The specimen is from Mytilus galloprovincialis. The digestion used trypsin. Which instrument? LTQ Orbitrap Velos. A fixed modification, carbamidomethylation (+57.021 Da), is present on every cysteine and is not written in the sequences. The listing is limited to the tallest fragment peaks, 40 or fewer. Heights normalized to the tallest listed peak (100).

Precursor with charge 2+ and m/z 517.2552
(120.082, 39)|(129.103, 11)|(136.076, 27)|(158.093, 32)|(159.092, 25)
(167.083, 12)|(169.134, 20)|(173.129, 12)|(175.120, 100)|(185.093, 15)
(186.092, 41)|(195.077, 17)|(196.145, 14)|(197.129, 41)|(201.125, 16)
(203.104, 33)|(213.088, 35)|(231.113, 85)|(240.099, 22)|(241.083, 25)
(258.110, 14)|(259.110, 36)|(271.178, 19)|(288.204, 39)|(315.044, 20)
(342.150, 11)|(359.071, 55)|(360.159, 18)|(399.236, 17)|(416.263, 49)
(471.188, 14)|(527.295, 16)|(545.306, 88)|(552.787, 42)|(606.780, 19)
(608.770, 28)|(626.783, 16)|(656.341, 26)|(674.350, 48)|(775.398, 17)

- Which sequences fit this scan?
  {"(-17.03)-QFTEEQLR": 0.99}

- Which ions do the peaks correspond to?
  y1 175.120 | y2 288.204 | y3 416.263 | y4 545.306 | y5 674.350 | y6 775.398 | b2 259.110 | b3 360.159 | y1-NH3 158.093 | y2-NH3 271.178 | y3-NH3 399.236 | y4-H2O 527.295 | y5-H2O 656.341 | b3-H2O 342.150 | b4-H2O 471.188 | a2 231.113 | EQ-H2O internal 240.099 | EQ internal 258.110 | immonium F 120.082

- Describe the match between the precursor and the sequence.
  Compared with the calculated m/z (517.2511), the error amounts to +7.9 ppm.

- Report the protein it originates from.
  Transgelin (MGAL_10B074503, A0A8B6CWL2), residues 155 to 162.

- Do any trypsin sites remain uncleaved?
  Zero missed sites.